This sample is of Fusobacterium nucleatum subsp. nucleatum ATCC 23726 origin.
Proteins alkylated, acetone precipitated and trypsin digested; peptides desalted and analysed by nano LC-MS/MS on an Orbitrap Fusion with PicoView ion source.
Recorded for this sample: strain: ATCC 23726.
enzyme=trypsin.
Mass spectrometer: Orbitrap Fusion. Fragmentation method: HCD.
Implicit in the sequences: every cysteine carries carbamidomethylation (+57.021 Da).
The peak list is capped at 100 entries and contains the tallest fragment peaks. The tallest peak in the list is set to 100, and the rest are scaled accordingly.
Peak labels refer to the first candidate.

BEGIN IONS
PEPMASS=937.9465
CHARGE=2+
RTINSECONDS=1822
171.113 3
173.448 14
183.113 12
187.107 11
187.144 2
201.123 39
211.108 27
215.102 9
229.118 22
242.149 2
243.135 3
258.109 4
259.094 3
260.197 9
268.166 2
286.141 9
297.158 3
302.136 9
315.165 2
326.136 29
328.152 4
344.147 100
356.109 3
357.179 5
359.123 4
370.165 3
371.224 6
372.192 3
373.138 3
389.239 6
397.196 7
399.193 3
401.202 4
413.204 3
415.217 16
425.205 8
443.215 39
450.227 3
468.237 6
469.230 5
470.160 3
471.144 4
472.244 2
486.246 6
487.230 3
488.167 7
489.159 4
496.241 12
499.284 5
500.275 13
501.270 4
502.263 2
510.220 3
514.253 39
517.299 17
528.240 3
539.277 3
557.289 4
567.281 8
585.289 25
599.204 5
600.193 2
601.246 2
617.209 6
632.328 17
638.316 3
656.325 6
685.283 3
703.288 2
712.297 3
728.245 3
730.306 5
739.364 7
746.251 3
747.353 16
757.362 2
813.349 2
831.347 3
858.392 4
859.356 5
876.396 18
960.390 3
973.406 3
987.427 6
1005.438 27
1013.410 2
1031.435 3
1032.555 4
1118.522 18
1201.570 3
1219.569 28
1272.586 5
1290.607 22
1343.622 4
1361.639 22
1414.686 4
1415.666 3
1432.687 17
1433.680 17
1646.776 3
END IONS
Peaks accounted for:
mz,ion
260.197,y2 +LK
389.239,y3 +E
517.299,y4 +Q
632.328,y5 +D
747.353,y6 +D
876.396,y7 +E
1005.438,y8 +E
1118.522,y9 +L
1219.569,y10 +T
1290.607,y11 +A
1361.639,y12 +A
1432.687,y13 +A
1646.776,y15 +DV
229.118,b2 +[Acetyl]-SV
344.147,b3 +D
443.215,b4 +V
514.253,b5 +A
585.289,b6 +A
656.325,b7 +A
499.284,y4-H2O
500.275,y4-NH3
858.392,y7-H2O
987.427,y8-H2O
1201.570,y10-H2O
1272.586,y11-H2O
1343.622,y12-H2O
1415.666,y13-NH3
211.108,b2-H2O
326.136,b3-H2O
425.205,b4-H2O
496.241,b5-H2O
567.281,b6-H2O
638.316,b7-H2O
739.364,b8-H2O
201.123,a2
415.217,a4
171.113,int. VA
187.107,int. VD-CO
215.102,int. VD
242.149,int. VAA
243.135,int. LE
258.109,int. QE
259.094,int. EE
286.141,int. DVA
315.165,int. AAAT
357.179,int. DVAA
359.123,int. DDQ
373.138,int. DQE
1433.680,y13 13C
Call: [Acetyl]-SVDVAAATLEEDDQELK, 90%
Formula: C78H127N19O34; Error: -0.4 ppm; Bond coverage: 14 of 16; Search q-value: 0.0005